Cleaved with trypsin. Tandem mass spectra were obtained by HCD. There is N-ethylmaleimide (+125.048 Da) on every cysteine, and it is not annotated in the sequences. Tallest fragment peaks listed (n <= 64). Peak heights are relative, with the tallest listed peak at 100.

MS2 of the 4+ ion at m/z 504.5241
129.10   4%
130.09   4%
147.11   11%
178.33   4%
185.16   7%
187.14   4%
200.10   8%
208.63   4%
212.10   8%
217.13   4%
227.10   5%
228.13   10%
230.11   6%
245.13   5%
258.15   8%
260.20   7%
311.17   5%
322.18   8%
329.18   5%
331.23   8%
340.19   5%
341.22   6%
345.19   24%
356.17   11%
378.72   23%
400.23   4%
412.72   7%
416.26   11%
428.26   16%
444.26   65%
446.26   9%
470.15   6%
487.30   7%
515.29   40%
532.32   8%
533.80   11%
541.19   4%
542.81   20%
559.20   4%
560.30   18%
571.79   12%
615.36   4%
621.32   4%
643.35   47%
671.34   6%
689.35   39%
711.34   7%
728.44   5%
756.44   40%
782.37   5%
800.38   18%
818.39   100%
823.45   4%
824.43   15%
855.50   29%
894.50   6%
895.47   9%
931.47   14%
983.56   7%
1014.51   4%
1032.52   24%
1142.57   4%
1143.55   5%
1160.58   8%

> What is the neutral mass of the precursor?
Result 2014.067 Da; calc: (m/z − 1.00728) × 4.

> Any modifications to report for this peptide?
No modification to report.

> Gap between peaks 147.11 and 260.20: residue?
The peaks are 113.09 apart, matching leucine or isoleucine (L/I) with residue mass 113.08.

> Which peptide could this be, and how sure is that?
RSTVAQLVQTLEENDALK (99%)

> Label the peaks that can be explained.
[(129.10, "y(1)-H2O+"), (130.09, "y(1)-NH3+"), (147.11, "y(1)+"), (200.10, "internal-AQ"), (212.10, "internal-QT-H2O"), (228.13, "internal-VQ"), (230.11, "internal-QT"), (258.15, "b(5)++"), (260.20, "y(2)+"), (311.17, "internal-VQT-H2O"), (322.18, "b(6)++"), (329.18, "internal-VQT"), (331.23, "y(3)+"), (341.22, "internal-QLV"), (345.19, "b(3)+"), (378.72, "b(7)++"), (416.26, "a(4)+"), (428.26, "b(8)++"), (444.26, "b(4)+"), (446.26, "y(4)+"), (487.30, "a(5)+"), (515.29, "b(5)+"), (533.80, "b(10)-H2O++"), (542.81, "b(10)++"), (560.30, "y(5)+"), (571.79, "y(10)-H2O++"), (615.36, "a(6)+"), (621.32, "y(11)-H2O++"), (643.35, "b(6)+"), (671.34, "y(6)-H2O+"), (689.35, "y(6)+"), (728.44, "a(7)+"), (756.44, "b(7)+"), (800.38, "y(7)-H2O+"), (818.39, "y(7)+"), (855.50, "b(8)+"), (931.47, "y(8)+"), (983.56, "b(9)+"), (1014.51, "y(9)-H2O+"), (1032.52, "y(9)+"), (1142.57, "y(10)-H2O+"), (1143.55, "y(10)-NH3+"), (1160.58, "y(10)+")]

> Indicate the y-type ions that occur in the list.
y1, y2, y3, y4, y5, y6, y7, y8, y9 and y10.

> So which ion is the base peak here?
The ion y(7)+ gives the peak at m/z 818.39; it corresponds to the last 7 residues (EENDALK), charge 1+.

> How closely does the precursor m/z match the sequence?
The m/z calculates to 504.5246, so the error is -1.1 ppm.